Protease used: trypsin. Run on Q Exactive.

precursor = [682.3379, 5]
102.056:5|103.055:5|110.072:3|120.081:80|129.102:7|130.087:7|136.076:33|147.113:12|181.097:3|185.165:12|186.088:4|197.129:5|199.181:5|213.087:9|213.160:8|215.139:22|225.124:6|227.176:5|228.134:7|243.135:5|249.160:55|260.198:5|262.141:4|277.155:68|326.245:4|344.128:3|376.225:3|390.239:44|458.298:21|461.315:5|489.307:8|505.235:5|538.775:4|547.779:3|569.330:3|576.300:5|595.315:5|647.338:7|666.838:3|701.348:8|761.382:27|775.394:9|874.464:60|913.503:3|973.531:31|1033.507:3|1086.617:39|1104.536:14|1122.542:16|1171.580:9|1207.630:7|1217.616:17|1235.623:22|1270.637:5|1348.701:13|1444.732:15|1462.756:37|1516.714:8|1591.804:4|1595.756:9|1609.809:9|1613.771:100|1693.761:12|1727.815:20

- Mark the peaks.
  {"y15": 1613.771, "F immonium": 120.081, "b13": 1462.756, "b11": 1235.623, "a2": 215.139, "y4": 458.298, "y16": 1727.815, "b11-H2O": 1217.616, "b10": 1122.542, "b13-H2O": 1444.732, "b10-H2O": 1104.536, "b12": 1348.701, "y1": 147.113, "internal PD": 213.087, "b14": 1609.809, "y15-H2O": 1595.756, "y11": 1171.580, "y13++": 701.348, "y14": 1516.714, "internal LN": 228.134, "y1-NH3": 130.087, "y1-H2O": 129.102, "a11": 1207.630, "b2-H2O": 225.124, "b2": 243.135, "internal II": 227.176, "b9++": 505.235, "y2": 260.198, "internal II-CO": 199.181, "a1": 102.056, "y12": 1270.637, "b14-H2O": 1591.804, "internal AN": 186.088, "H immonium": 110.072, "y5-H2O": 569.330, "y9-CH4SO": 913.503, "internal PDM": 344.128}

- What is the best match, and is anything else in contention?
  EIEADKHDAIILNFANPDMVGHSGM[+15.9949]VEPTIK (0.95)